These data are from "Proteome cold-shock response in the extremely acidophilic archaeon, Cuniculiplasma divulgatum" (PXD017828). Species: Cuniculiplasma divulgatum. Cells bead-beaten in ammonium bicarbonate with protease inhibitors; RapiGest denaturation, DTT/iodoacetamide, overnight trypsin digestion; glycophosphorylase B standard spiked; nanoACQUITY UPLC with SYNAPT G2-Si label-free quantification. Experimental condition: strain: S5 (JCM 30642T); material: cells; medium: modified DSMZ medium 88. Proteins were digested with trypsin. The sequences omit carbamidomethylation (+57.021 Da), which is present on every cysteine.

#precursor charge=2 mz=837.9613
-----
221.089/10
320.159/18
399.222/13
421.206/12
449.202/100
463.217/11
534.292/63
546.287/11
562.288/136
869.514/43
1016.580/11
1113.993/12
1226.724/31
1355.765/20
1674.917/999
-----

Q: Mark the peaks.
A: 546.287 -> y5 | 869.514 -> y8 +PII | 1016.580 -> y9 +F | 1226.724 -> y11 +IP | 1355.765 -> y12 +E | 221.089 -> b2 +YG | 320.159 -> b3 +V | 449.202 -> b4 +E | 562.288 -> b5 +I | 421.206 -> a4 | 534.292 -> a5 | 1674.917 -> precursor | 399.222 -> GVEI internal

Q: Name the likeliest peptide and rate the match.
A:
  YGVEIPFPIIADVNK (confidence 99%)

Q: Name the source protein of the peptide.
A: Peroxiredoxin (CPM_1688, A0A1N5W8P0), residues 87 to 101.